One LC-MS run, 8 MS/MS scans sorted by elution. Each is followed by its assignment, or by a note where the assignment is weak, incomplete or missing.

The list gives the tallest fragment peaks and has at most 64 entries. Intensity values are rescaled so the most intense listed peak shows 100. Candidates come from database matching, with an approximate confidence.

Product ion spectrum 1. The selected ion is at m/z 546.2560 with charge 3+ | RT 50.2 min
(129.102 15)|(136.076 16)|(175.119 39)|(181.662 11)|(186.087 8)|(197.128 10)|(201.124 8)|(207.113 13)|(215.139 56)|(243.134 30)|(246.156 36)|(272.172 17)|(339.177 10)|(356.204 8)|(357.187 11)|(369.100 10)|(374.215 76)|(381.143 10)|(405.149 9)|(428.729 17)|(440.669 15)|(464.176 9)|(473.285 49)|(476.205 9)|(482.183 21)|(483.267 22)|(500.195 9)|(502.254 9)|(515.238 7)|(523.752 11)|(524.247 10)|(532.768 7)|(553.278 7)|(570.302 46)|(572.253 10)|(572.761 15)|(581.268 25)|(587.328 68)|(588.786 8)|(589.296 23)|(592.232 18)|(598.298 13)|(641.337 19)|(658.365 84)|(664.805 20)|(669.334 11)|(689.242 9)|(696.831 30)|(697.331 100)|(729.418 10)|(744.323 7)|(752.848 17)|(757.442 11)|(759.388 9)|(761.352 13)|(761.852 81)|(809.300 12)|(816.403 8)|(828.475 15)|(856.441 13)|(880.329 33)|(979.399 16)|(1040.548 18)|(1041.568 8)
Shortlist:
#1 IESENPDAVANVQAR plus an aluminium ion in place of three protons (+23.958 Da), site not determined	very likely, 90%
Organism: Mycobacterium tuberculosis
Neutral mass: 1635.746 Da
Fragment assignments:
(129.102 15) = ?|(136.076 16) = ?|(175.119 39) = y1|(181.662 11) = ?|(186.087 8) = int(AN)|(197.128 10) = ?|(201.124 8) = ?|(207.113 13) = ?|(215.139 56) = a2|(243.134 30) = b2|(246.156 36) = y2|(272.172 17) = ?|(339.177 10) = ?|(356.204 8) = y3-H2O|(357.187 11) = y3-NH3|(369.100 10) = ?|(374.215 76) = y3|(381.143 10) = ?|(405.149 9) = ?|(428.729 17) = ?|(440.669 15) = ?|(464.176 9) = ?|(473.285 49) = y4|(476.205 9) = ?|(482.183 21) = ?|(483.267 22) = ?|(500.195 9) = ?|(502.254 9) = ?|(515.238 7) = ?|(523.752 11) = ?|(524.247 10) = ?|(532.768 7) = ?|(553.278 7) = ?|(570.302 46) = y5-NH3|(572.253 10) = ?|(572.761 15) = ?|(581.268 25) = ?|(587.328 68) = y5|(588.786 8) = ?|(589.296 23) = ?|(592.232 18) = ?|(598.298 13) = ?|(641.337 19) = y6-NH3|(658.365 84) = y6|(664.805 20) = ?|(669.334 11) = ?|(689.242 9) = ?|(696.831 30) = ?|(697.331 100) = ?|(729.418 10) = ?|(744.323 7) = ?|(752.848 17) = ?|(757.442 11) = y7|(759.388 9) = ?|(761.352 13) = ?|(761.852 81) = ?|(809.300 12) = b7|(816.403 8) = ?|(828.475 15) = y8|(856.441 13) = ?|(880.329 33) = b8|(979.399 16) = b9|(1040.548 18) = y10|(1041.568 8) = ?

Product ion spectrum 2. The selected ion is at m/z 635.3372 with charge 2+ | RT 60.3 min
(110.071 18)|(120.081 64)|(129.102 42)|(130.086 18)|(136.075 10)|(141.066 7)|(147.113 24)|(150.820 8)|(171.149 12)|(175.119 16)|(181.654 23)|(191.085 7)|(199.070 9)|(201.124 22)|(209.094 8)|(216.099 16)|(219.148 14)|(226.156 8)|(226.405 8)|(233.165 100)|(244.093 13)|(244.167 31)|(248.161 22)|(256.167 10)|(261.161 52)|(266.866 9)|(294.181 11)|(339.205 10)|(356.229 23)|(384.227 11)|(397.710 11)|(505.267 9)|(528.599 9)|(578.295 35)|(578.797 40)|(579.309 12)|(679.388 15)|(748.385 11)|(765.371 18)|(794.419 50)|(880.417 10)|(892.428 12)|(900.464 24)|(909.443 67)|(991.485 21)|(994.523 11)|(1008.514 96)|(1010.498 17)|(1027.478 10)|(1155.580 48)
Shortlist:
#1 IFVDDRFQTK selected as M+1	near certain, 99%
Monoisotopic mass: 1267.6561 Da
Matched intensity: 61%
Bond coverage: 7 of 9
Organism: Mycobacterium tuberculosis
Neutral mass: 1268.660 Da (M+1 peak)
Stretches of unproven order: R6-Q8
Fragment assignments:
(110.071 18) = ?|(120.081 64) = imm. F|(129.102 42) = y1-H2O|(130.086 18) = y1-NH3|(136.075 10) = ?|(141.066 7) = ?|(147.113 24) = y1|(150.820 8) = ?|(171.149 12) = ?|(175.119 16) = ?|(181.654 23) = ?|(191.085 7) = ?|(199.070 9) = ?|(201.124 22) = ?|(209.094 8) = ?|(216.099 16) = ?|(219.148 14) = ?|(226.156 8) = ?|(226.405 8) = ?|(233.165 100) = a2|(244.093 13) = ?|(244.167 31) = ?|(248.161 22) = y2|(256.167 10) = ?|(261.161 52) = b2|(266.866 9) = ?|(294.181 11) = ?|(339.205 10) = ?|(356.229 23) = ?|(384.227 11) = ?|(397.710 11) = y6²⁺|(505.267 9) = ?|(528.599 9) = ?|(578.295 35) = y9²⁺|(578.797 40) = y9²⁺ isotope|(579.309 12) = ?|(679.388 15) = y5|(748.385 11) = ?|(765.371 18) = ?|(794.419 50) = y6|(880.417 10) = ?|(892.428 12) = ?|(900.464 24) = ?|(909.443 67) = y7|(991.485 21) = y8-NH3|(994.523 11) = ?|(1008.514 96) = y8|(1010.498 17) = ?|(1027.478 10) = ?|(1155.580 48) = y9

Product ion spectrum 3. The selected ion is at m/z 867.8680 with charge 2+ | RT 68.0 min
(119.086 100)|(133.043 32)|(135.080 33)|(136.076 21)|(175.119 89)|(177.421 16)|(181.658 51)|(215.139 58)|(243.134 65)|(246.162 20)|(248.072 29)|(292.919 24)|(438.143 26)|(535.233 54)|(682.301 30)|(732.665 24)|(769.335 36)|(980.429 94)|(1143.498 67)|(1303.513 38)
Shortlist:
#1 LETSC(cam)YNPSFGGMDR selected as M+1	near certain, 98%
Monoisotopic mass: 1732.7185 Da
Matched intensity: 70%
Bond coverage: 8 of 14
Organism: Mycobacterium tuberculosis
Neutral mass: 1733.721 Da (M+1 peak)
Stretches of unproven order: L1-E2, T3-S4, N7-P8, G11-D14
Fragment assignments:
(119.086 100) = ?|(133.043 32) = imm. C(cam)|(135.080 33) = ?|(136.076 21) = imm. Y|(175.119 89) = y1|(177.421 16) = ?|(181.658 51) = ?|(215.139 58) = a2|(243.134 65) = b2|(246.162 20) = ?|(248.072 29) = int(SC(cam))|(292.919 24) = ?|(438.143 26) = int(C(cam)YN)|(535.233 54) = y5|(682.301 30) = y6|(732.665 24) = ?|(769.335 36) = y7|(980.429 94) = y9|(1143.498 67) = y10|(1303.513 38) = y11

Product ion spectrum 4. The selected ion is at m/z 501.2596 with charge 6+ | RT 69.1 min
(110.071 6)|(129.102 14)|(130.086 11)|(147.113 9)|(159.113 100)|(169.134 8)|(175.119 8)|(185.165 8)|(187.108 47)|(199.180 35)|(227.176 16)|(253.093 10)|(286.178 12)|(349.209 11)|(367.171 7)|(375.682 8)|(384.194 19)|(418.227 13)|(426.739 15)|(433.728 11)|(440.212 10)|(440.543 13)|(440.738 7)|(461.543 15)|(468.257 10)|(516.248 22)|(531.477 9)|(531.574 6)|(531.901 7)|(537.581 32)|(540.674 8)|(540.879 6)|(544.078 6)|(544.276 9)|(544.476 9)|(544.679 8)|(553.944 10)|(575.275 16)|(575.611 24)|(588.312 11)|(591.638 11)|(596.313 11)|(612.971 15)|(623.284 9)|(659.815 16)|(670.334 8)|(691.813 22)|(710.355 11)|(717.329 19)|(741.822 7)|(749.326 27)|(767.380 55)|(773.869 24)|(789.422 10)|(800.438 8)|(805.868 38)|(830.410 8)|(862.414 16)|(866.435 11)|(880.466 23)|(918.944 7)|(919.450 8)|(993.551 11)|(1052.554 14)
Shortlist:
#1 SVVPVRDQNGLLILDHDEHM(ox)RPDTTK selected as M+1	very likely, 90%
Monoisotopic mass: 3000.5087 Da
Matched intensity: 62%
Bond coverage: 11 of 25
Organism: Mycobacterium tuberculosis
Neutral mass: 3001.514 Da (M+1 peak)
Stretches of unproven order: S1-V2, P4-G10, D17-D23
Fragment assignments:
(110.071 6) = imm. H|(129.102 14) = y1-H2O|(130.086 11) = y1-NH3|(147.113 9) = y1|(159.113 100) = a2|(169.134 8) = ?|(175.119 8) = ?|(185.165 8) = ?|(187.108 47) = b2|(199.180 35) = int(LL-CO)|(227.176 16) = int(LL)|(253.093 10) = int(DH)|(286.178 12) = b3|(349.209 11) = y3|(367.171 7) = ?|(375.682 8) = ?|(384.194 19) = ?|(418.227 13) = ?|(426.739 15) = ?|(433.728 11) = ?|(440.212 10) = ?|(440.543 13) = ?|(440.738 7) = ?|(461.543 15) = y11³⁺|(468.257 10) = int(PVRD)|(516.248 22) = ?|(531.477 9) = ?|(531.574 6) = ?|(531.901 7) = ?|(537.581 32) = y13³⁺|(540.674 8) = ?|(540.879 6) = ?|(544.078 6) = ?|(544.276 9) = ?|(544.476 9) = ?|(544.679 8) = ?|(553.944 10) = ?|(575.275 16) = y14³⁺|(575.611 24) = y14³⁺ isotope|(588.312 11) = ?|(591.638 11) = ?|(596.313 11) = int(PVRDQ)|(612.971 15) = y15³⁺|(623.284 9) = y10²⁺|(659.815 16) = y11-CH4SO²⁺|(670.334 8) = ?|(691.813 22) = y11²⁺|(710.355 11) = int(PVRDQN)|(717.329 19) = y12-CH4SO²⁺|(741.822 7) = ?|(749.326 27) = y12²⁺|(767.380 55) = ?|(773.869 24) = y13-CH4SO²⁺|(789.422 10) = ?|(800.438 8) = ?|(805.868 38) = y13²⁺|(830.410 8) = y14-CH4SO²⁺|(862.414 16) = y14²⁺|(866.435 11) = ?|(880.466 23) = ?|(918.944 7) = y15²⁺|(919.450 8) = y15²⁺ isotope|(993.551 11) = ?|(1052.554 14) = b10

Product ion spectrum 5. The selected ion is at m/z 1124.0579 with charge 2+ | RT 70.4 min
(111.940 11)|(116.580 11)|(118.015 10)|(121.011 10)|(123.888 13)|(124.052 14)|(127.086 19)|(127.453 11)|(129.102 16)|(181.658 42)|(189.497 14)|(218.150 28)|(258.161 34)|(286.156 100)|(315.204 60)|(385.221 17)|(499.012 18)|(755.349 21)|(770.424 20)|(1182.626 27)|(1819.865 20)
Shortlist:
#1 VWVYC(cam)GNGKPSDLGGNNLPAK selected as M+1	very likely, 90%
Monoisotopic mass: 2245.0950 Da
Matched intensity: 58%
Bond coverage: 6 of 20
Organism: Mycobacterium tuberculosis
Neutral mass: 2246.101 Da (M+1 peak)
Stretches of unproven order: V1-W2, Y4-K9, P10-L13, G14-L18, A20-K21
Fragment assignments:
(111.940 11) = ?|(116.580 11) = ?|(118.015 10) = ?|(121.011 10) = ?|(123.888 13) = ?|(124.052 14) = ?|(127.086 19) = ?|(127.453 11) = ?|(129.102 16) = y1-H2O|(181.658 42) = ?|(189.497 14) = ?|(218.150 28) = y2|(258.161 34) = a2|(286.156 100) = b2|(315.204 60) = y3|(385.221 17) = b3|(499.012 18) = ?|(755.349 21) = ?|(770.424 20) = y8|(1182.626 27) = y12|(1819.865 20) = ?

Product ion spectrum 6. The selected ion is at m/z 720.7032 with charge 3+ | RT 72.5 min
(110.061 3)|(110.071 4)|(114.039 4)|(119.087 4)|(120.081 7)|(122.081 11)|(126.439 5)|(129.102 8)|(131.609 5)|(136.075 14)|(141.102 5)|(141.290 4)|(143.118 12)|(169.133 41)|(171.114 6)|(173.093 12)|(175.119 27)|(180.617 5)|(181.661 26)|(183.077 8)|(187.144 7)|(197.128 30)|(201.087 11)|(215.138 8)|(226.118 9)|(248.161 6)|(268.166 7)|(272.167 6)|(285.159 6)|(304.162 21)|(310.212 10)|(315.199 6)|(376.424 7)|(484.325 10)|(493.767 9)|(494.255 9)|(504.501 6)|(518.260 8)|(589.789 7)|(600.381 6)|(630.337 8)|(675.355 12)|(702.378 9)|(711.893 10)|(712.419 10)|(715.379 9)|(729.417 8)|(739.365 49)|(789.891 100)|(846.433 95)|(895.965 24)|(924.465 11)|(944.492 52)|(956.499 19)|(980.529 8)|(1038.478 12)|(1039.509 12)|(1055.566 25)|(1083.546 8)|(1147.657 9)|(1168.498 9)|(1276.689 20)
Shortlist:
#1 EAAPVITGAAYEC(cam)GERPLVR selected as M+1	very likely, 90%
Monoisotopic mass: 2158.0841 Da
Matched intensity: 56%
Bond coverage: 9 of 19
Organism: Mycobacterium tuberculosis
Neutral mass: 2159.088 Da (M+1 peak)
Stretches of unproven order: E1-A2, G8-E12, C13-R16, P17-V19
Fragment assignments:
(110.061 3) = ?|(110.071 4) = ?|(114.039 4) = ?|(119.087 4) = ?|(120.081 7) = ?|(122.081 11) = ?|(126.439 5) = ?|(129.102 8) = ?|(131.609 5) = ?|(136.075 14) = imm. Y|(141.102 5) = ?|(141.290 4) = ?|(143.118 12) = ?|(169.133 41) = int(PV-CO)|(171.114 6) = ?|(173.093 12) = a2|(175.119 27) = y1|(180.617 5) = ?|(181.661 26) = ?|(183.077 8) = b2-H2O|(187.144 7) = int(IT-CO)|(197.128 30) = int(PV)|(201.087 11) = b2|(215.138 8) = int(IT)|(226.118 9) = ?|(248.161 6) = ?|(268.166 7) = int(APV)|(272.167 6) = ?|(285.159 6) = ?|(304.162 21) = ?|(310.212 10) = int(PVI)|(315.199 6) = ?|(376.424 7) = ?|(484.325 10) = y4|(493.767 9) = y8²⁺|(494.255 9) = ?|(504.501 6) = ?|(518.260 8) = ?|(589.789 7) = ?|(600.381 6) = ?|(630.337 8) = ?|(675.355 12) = ?|(702.378 9) = ?|(711.893 10) = ?|(712.419 10) = ?|(715.379 9) = ?|(729.417 8) = ?|(739.365 49) = y13²⁺|(789.891 100) = y14²⁺|(846.433 95) = y15²⁺|(895.965 24) = y16²⁺|(924.465 11) = ?|(944.492 52) = y17²⁺|(956.499 19) = ?|(980.529 8) = ?|(1038.478 12) = ?|(1039.509 12) = ?|(1055.566 25) = ?|(1083.546 8) = ?|(1147.657 9) = ?|(1168.498 9) = ?|(1276.689 20) = ?

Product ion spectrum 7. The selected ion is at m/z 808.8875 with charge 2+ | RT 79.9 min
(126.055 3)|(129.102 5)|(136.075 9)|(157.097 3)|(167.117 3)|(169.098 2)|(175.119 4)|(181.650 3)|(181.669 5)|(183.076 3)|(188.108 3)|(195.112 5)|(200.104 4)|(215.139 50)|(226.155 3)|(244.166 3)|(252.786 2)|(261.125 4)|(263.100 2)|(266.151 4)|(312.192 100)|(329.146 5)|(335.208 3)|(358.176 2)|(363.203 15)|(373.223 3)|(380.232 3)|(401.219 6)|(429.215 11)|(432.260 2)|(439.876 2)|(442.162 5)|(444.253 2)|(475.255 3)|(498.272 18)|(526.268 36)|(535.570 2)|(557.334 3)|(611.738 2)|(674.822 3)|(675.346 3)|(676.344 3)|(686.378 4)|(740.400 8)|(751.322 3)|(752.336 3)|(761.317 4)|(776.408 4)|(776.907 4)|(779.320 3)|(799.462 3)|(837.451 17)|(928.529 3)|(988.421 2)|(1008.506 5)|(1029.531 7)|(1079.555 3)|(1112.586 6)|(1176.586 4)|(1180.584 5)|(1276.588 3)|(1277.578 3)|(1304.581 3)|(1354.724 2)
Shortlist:
#1 GVETGDGYPPPAYPPV selected as M+1	likely, 80%
Neutral mass: 1615.760 Da (M+1 peak)
Fragment assignments:
(126.055 3) = ?|(129.102 5) = a2|(136.075 9) = imm. Y|(157.097 3) = b2|(167.117 3) = int(PP-CO)|(169.098 2) = int(PA)|(175.119 4) = ?|(181.650 3) = ?|(181.669 5) = ?|(183.076 3) = ?|(188.108 3) = ?|(195.112 5) = int(PP)|(200.104 4) = ?|(215.139 50) = y2|(226.155 3) = ?|(244.166 3) = ?|(252.786 2) = ?|(261.125 4) = int(YP)|(263.100 2) = ?|(266.151 4) = int(PPA)|(312.192 100) = y3|(329.146 5) = ?|(335.208 3) = ?|(358.176 2) = int(YPP)|(363.203 15) = int(PPPA)|(373.223 3) = ?|(380.232 3) = ?|(401.219 6) = ?|(429.215 11) = int(PPAY)|(432.260 2) = ?|(439.876 2) = ?|(442.162 5) = ?|(444.253 2) = ?|(475.255 3) = y4|(498.272 18) = ?|(526.268 36) = int(PPPAY)|(535.570 2) = ?|(557.334 3) = ?|(611.738 2) = ?|(674.822 3) = ?|(675.346 3) = ?|(676.344 3) = ?|(686.378 4) = ?|(740.400 8) = y7|(751.322 3) = a8|(752.336 3) = ?|(761.317 4) = b8-H2O|(776.408 4) = ?|(776.907 4) = ?|(779.320 3) = b8|(799.462 3) = ?|(837.451 17) = y8|(928.529 3) = ?|(988.421 2) = ?|(1008.506 5) = ?|(1029.531 7) = ?|(1079.555 3) = ?|(1112.586 6) = ?|(1176.586 4) = ?|(1180.584 5) = ?|(1276.588 3) = a13|(1277.578 3) = ?|(1304.581 3) = b13|(1354.724 2) = ?

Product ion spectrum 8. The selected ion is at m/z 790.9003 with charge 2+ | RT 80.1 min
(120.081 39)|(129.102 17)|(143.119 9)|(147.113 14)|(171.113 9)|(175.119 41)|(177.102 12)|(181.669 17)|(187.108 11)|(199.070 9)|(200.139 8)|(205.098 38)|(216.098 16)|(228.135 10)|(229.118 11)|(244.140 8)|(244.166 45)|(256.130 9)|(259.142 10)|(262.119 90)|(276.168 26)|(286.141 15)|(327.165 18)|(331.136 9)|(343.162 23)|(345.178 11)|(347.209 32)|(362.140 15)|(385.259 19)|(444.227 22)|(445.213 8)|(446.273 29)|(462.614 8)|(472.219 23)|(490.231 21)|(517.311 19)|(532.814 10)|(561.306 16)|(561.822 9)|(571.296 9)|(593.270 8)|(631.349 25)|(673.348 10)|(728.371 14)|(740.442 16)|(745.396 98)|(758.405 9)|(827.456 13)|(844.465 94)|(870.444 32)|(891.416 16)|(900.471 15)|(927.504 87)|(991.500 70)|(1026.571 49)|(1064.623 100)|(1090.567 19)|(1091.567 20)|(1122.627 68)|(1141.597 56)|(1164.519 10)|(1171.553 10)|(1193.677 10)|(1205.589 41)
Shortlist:
#1 FGGLDVM(ox)VNNAGITR selected as M+1	near certain, 99%
Monoisotopic mass: 1578.7824 Da
Matched intensity: 62%
Bond coverage: 12 of 14
Organism: Mycobacterium tuberculosis
Neutral mass: 1579.786 Da (M+1 peak)
Stretches of unproven order: F1-G2, G12-I13
Fragment assignments:
(120.081 39) = imm. F|(129.102 17) = ?|(143.119 9) = int(GL-CO)|(147.113 14) = ?|(171.113 9) = int(GL)|(175.119 41) = y1|(177.102 12) = a2|(181.669 17) = ?|(187.108 11) = ?|(199.070 9) = ?|(200.139 8) = ?|(205.098 38) = b2|(216.098 16) = ?|(228.135 10) = int(GGL)|(229.118 11) = int(LD)|(244.140 8) = ?|(244.166 45) = ?|(256.130 9) = ?|(259.142 10) = y2-NH3|(262.119 90) = b3|(276.168 26) = y2|(286.141 15) = int(GLD)|(327.165 18) = ?|(331.136 9) = ?|(343.162 23) = int(GGLD)|(345.178 11) = ?|(347.209 32) = ?|(362.140 15) = int(DVM(ox))|(385.259 19) = ?|(444.227 22) = ?|(445.213 8) = ?|(446.273 29) = y4|(462.614 8) = ?|(472.219 23) = b5-H2O|(490.231 21) = b5|(517.311 19) = y5|(532.814 10) = ?|(561.306 16) = ?|(561.822 9) = ?|(571.296 9) = ?|(593.270 8) = ?|(631.349 25) = y6|(673.348 10) = ?|(728.371 14) = y7-NH3|(740.442 16) = ?|(745.396 98) = y7|(758.405 9) = precursor-CH4SO²⁺|(827.456 13) = ?|(844.465 94) = y8|(870.444 32) = ?|(891.416 16) = ?|(900.471 15) = ?|(927.504 87) = y9-CH4SO|(991.500 70) = y9|(1026.571 49) = y10-CH4SO|(1064.623 100) = ?|(1090.567 19) = y10|(1091.567 20) = y10 isotope|(1122.627 68) = ?|(1141.597 56) = y11-CH4SO|(1164.519 10) = ?|(1171.553 10) = ?|(1193.677 10) = ?|(1205.589 41) = y11

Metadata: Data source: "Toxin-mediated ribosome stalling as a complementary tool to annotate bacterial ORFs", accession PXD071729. Species: Mycobacterium tuberculosis H37Rv. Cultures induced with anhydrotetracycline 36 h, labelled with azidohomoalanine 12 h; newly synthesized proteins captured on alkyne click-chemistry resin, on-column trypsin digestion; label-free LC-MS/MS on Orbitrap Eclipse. The sample was digested using trypsin. The measurements were made on Orbitrap Eclipse.